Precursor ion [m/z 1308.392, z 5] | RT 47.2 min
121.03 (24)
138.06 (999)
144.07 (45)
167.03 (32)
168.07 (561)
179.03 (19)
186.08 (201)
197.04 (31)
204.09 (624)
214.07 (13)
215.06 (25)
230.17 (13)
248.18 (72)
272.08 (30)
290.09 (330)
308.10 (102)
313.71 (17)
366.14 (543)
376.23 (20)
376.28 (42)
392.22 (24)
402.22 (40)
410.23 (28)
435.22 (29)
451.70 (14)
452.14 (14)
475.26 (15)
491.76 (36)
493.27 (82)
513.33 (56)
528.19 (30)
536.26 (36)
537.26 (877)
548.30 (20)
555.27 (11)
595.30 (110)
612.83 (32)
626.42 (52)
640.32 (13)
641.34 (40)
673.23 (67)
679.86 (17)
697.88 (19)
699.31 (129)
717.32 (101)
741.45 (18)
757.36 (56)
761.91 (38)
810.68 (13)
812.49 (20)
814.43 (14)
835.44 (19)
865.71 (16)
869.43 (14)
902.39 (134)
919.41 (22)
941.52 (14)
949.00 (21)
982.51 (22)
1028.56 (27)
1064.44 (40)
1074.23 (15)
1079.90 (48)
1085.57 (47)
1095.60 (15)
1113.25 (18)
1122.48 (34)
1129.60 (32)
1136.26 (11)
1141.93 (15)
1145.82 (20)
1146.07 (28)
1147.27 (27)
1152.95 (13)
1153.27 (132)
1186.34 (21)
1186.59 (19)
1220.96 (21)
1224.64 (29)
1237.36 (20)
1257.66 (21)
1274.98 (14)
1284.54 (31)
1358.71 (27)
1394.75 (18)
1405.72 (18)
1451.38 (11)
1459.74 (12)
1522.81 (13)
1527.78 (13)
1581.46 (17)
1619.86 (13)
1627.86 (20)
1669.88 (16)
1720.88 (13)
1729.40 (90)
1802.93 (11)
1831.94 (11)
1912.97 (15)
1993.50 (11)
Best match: none found
Observed mass: 6536.924 Da

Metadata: Organism(s): Mus musculus. Recorded for this sample: strain: NOD; fraction: HiRIEF fraction 02. Protease for the digest: trypsin. The measurements used Q Exactive HF as the mass spectrometer and HCD for fragmentation.